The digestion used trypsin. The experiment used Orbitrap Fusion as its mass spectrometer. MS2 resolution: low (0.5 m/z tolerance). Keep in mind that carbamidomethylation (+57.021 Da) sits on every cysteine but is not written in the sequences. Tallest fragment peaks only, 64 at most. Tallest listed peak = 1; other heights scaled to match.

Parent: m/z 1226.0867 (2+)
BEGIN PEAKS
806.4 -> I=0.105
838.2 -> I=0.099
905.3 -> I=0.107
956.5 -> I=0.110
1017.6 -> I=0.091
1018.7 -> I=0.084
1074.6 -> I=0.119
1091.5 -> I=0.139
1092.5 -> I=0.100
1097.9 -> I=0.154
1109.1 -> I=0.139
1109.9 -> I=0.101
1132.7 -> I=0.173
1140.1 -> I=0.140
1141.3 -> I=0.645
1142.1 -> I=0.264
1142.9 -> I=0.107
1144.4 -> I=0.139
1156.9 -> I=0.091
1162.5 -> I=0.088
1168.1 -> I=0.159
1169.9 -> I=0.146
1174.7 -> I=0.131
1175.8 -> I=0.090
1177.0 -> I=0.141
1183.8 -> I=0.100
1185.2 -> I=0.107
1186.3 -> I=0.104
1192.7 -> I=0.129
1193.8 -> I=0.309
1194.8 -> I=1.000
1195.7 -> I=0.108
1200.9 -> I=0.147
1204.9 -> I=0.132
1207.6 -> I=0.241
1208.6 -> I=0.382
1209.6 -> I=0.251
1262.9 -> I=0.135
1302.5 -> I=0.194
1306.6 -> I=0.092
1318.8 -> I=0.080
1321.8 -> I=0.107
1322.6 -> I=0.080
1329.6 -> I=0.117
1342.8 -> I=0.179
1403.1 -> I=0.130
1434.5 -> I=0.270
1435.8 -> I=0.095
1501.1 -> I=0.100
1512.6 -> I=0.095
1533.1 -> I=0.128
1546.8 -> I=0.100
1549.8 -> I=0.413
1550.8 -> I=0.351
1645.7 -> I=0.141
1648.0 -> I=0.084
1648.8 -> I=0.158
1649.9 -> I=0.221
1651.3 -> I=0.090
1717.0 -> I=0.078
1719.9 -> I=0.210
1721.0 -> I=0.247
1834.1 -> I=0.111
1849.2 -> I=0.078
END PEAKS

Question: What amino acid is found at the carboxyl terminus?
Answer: The residue is lysine (K).

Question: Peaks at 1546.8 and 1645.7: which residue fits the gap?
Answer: The gap comes to 98.9. The residue that fits is valine (V), residue mass 99.1.

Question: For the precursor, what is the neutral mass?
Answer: 2450.159 Da [(m/z − 1.00728) × 2].

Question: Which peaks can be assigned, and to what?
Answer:
806.4,y7
905.3,y8
1017.6,b10
1074.6,y10-NH3
1091.5,y10
1092.5,y10 M+1
1141.3,y21(2+)
1192.7,y11
1321.8,y12
1322.6,y12 M+1
1342.8,b13-H2O
1434.5,y13
1546.8,b15
1549.8,y14
1550.8,y14 M+1
1645.7,b16
1648.8,y15
1719.9,y16
1721.0,y16 M+1

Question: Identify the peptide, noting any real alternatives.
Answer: LGPGM[Oxidation]M[Oxidation]IAVDLETGEVSENTEVK
Chance of being right: 0.99